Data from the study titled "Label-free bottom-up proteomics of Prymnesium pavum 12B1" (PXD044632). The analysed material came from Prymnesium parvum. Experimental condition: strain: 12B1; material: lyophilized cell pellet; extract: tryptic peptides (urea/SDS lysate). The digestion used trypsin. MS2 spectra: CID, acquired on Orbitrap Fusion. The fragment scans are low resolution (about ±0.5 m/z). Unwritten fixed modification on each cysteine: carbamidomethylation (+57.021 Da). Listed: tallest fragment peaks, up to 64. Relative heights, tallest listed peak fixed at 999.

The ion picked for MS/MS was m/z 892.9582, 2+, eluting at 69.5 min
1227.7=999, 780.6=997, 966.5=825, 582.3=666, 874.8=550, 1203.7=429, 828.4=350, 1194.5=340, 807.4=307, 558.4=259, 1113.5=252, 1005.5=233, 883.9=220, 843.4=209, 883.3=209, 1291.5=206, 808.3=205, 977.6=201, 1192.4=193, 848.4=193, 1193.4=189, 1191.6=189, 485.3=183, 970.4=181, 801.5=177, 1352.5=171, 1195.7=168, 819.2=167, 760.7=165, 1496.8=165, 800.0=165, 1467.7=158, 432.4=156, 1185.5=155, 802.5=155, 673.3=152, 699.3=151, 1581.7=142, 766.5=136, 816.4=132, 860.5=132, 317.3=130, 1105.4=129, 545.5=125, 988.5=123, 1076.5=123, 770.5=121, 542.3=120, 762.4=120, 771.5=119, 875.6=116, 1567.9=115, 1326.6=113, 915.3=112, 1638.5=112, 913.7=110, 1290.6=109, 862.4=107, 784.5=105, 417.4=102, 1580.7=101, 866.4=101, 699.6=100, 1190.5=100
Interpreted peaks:
a(4)+: 317.3
y(5)+: 485.3
b(6)+: 558.4
y(6)+: 582.3
y(8)-H2O+: 762.4
y(8)+: 780.6
y(17)++: 800.0
b(9)-H2O+: 801.5
y(18)++: 843.4
parent-H2O++: 883.9
y(10)+: 966.5
b(11)-NH3+: 988.5
b(11)+: 1005.5
y(11)+: 1113.5
b(13)-H2O+: 1185.5
b(13)+: 1203.7
y(13)+: 1227.7
y(14)+: 1326.6
b(16)+: 1496.8
b(17)+: 1567.9
Hits: {"VSTGNVGGFGEPTPPVAAK": 0.99}
Mass error: -4.8 ppm
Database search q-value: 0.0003
Source protein: Fibronectin type-III domain-containing protein (AB1Y20_005162, A0AB34J5E3)
Taxon: Prymnesium parvum
Precursor neutral mass: 1783.902 Da